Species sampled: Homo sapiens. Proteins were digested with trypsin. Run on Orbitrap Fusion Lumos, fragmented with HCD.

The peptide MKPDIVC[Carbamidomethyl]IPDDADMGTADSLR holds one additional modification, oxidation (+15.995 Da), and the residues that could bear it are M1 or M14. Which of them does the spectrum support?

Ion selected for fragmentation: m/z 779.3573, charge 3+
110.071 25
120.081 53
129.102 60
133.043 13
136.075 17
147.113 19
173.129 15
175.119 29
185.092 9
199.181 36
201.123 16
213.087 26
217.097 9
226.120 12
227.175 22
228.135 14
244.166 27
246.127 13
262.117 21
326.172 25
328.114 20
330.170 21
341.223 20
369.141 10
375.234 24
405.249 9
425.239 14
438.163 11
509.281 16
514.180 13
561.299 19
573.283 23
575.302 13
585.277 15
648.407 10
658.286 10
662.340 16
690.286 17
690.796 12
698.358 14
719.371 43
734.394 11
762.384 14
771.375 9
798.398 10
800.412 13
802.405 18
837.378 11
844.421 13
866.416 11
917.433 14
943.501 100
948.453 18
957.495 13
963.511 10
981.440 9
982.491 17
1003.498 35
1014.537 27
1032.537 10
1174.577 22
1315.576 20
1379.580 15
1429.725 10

M14 accounts for b(10)++ at 585.277, y(13)++ at 690.286 and y(13) at 1379.580, which M1 cannot do. The modified residue is M14: MKPDIVC[Carbamidomethyl]IPDDADM[Oxidation]GTADSLR.

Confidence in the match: high, 99%
Explained peaks: y(1) at 175.119, y(3) at 375.234, y(5) at 561.299, y(6) at 662.340, y(7) at 719.371, y(8) at 866.416, y(9) at 981.440, y(13) at 1379.580, y(13)++ at 690.286, b(7) at 844.421, b(8) at 957.495, b(10)++ at 585.277, y(8)-CH4SO at 802.405, y(9)-CH4SO at 917.433, y(13)-CH4SO at 1315.576, imm. C(cam) at 133.043